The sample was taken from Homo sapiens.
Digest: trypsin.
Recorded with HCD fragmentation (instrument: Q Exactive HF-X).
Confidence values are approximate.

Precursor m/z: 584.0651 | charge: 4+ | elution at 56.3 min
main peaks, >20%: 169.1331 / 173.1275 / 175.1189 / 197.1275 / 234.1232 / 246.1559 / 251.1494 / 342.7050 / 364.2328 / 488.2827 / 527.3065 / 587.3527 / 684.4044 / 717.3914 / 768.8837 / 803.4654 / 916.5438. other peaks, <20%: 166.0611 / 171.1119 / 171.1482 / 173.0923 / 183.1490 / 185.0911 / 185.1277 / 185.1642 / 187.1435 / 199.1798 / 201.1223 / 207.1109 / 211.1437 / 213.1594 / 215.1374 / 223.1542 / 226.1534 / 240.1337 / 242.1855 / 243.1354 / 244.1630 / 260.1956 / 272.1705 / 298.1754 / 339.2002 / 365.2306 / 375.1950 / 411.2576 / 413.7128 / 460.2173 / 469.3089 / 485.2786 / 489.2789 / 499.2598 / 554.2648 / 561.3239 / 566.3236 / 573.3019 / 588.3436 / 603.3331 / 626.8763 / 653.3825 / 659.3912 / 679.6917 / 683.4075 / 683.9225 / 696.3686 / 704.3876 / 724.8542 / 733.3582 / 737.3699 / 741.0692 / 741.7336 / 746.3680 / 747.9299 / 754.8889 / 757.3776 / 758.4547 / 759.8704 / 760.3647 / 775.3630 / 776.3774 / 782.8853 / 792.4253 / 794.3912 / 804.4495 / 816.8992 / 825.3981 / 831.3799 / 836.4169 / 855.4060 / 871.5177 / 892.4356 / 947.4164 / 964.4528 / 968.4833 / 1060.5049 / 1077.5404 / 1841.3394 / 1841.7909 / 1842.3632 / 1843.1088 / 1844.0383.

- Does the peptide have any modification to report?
  Modifications to report: none.

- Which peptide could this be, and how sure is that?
  QALHSGQNQLKEMAIPVLEAR
Reliability: very high, 99%

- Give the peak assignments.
  175.12: y1 +R
246.16: y2 +A
375.20: y3 +E
488.28: y4 +L
587.35: y5 +V
684.40: y6 +P
342.71: y6²⁺
964.45: b9
1077.54: b10 +L
733.36: b13²⁺ +KEM
768.88: b14²⁺ +A
1060.50: b10-NH3
724.85: b13-NH3²⁺
759.87: b14-H2O²⁺
760.36: b14-NH3²⁺
816.90: b15-NH3²⁺
Looks chimeric with: SPILVATAVAAR/2 at m/z 584.86, with b2 185.09, b3 298.18, b4 411.26, y6 588.34, y8 758.45